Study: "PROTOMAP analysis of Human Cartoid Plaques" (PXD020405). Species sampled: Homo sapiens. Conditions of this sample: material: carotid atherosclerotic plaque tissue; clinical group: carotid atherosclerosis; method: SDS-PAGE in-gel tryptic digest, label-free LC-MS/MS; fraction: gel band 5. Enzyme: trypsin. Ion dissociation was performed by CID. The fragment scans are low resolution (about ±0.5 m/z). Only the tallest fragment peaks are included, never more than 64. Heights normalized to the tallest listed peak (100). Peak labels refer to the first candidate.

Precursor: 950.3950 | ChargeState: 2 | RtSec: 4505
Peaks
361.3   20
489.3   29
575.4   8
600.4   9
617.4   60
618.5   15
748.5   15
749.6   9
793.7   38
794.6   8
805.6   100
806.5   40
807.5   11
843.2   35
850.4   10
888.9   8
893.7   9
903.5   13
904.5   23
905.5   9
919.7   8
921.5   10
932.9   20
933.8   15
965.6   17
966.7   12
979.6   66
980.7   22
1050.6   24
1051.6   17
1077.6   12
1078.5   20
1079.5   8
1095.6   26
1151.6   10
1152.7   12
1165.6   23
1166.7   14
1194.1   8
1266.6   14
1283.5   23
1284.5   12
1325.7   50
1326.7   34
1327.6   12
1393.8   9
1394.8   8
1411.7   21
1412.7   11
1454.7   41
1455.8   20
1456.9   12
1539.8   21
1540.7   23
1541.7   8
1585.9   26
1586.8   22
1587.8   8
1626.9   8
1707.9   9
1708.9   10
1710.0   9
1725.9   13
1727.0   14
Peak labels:
y3 +SVR: 361.3
y4 +Q: 489.3
y5 +Q: 617.4
y6 +M: 748.5
y7 +G: 805.6
y8 +C(pam): 979.6
y9 +A: 1050.6
y10 +D: 1165.6
y11 +C(cam): 1325.7
y12 +E: 1454.7
y13²⁺ +M: 793.7
y14²⁺ +V: 843.2
y15²⁺ +T: 893.7
b5: 575.4
b7 +C(cam)D: 850.4
b8 +A: 921.5
b9 +C(pam): 1095.6
b10 +G: 1152.7
b11 +M: 1283.5
b12 +Q: 1411.7
b13 +Q: 1539.8
b14 +S: 1626.9
b15 +V: 1725.9
y5-NH3: 600.4
b8-H2O: 903.5
b8-NH3: 904.5
b9-NH3: 1078.5
b11-NH3: 1266.6
y5+i: 618.5
y6+i: 749.6
y7+i: 806.5
b8-NH3+i: 905.5
y8+i: 980.7
y9+i: 1051.6
b9-NH3+i: 1079.5
y10+i: 1166.7
b11+i: 1284.5
y11+i: 1326.7
b12+i: 1412.7
y12+i: 1455.8
b13+i: 1540.7
b15+i: 1727.0
Peptide matches: {"NTVMEC(cam)DAC(pam)GMQQSVR": "90%"}
Formula: C72H122N24O28S4
Precursor mass error: +0.6 ppm
Intensity explained: 79%
Backbone bonds with an ion: 15 of 15
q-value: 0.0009
From protein: Cartilage oligomeric matrix protein (COMP, P49747)
Observed mass: 1898.775 Da